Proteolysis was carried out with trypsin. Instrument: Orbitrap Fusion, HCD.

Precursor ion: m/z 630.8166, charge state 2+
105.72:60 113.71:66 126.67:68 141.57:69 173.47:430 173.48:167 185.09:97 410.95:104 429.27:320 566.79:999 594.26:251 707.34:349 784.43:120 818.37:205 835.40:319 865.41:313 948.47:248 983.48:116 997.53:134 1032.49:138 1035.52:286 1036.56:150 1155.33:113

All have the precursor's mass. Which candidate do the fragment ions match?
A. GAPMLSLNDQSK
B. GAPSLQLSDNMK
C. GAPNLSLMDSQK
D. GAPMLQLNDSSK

B, that is, GAPSLQLSDNMK. Number of matched b and y ions: 2 for A, 7 for B, 2 for C and 2 for D.

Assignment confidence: very high
Ion assignments: 185.09 [internal PS], 566.79 [y10(2+)], 594.26 [y5], 707.34 [y6], 818.37 [y7-NH3], 835.40 [y7], 948.47 [y8], 983.48 [b10], 1035.52 [y9]